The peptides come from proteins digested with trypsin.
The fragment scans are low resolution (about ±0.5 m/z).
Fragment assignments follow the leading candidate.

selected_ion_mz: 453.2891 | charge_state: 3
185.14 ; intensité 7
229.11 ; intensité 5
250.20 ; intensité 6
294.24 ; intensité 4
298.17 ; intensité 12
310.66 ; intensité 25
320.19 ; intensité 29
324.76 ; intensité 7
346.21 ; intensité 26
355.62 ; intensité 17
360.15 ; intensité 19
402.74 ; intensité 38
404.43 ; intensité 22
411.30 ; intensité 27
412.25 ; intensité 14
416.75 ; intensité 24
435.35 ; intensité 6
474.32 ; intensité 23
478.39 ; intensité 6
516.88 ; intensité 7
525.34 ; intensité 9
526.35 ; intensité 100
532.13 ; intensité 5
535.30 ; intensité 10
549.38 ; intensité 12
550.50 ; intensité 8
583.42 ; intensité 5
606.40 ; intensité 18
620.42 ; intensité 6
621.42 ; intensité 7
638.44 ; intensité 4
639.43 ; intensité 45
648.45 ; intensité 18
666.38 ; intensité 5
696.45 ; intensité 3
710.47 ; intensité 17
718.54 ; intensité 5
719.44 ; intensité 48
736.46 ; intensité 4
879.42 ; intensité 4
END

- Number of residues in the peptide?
  Residue count: 12.

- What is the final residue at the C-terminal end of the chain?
  R (arginine).

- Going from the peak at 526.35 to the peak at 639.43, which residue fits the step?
  gap=113.08; residue=leucine or isoleucine (L/I); residue mass=113.08

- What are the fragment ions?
  185.14 [y1], 250.20 [b2], 298.17 [y2], 320.19 [y5++], 324.76 [b6++], 355.62 [y6++], 360.15 [b7++], 411.30 [y3], 416.75 [b8++], 474.32 [b9++], 526.35 [y4], 535.30 [b5], 621.42 [y5-H2O], 639.43 [y5], 648.45 [b6], 710.47 [y6], 719.44 [b7]

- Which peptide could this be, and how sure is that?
  LK(+8)DGILAIDLLR(+10)
Estimated confidence: 99%
Alternatives: none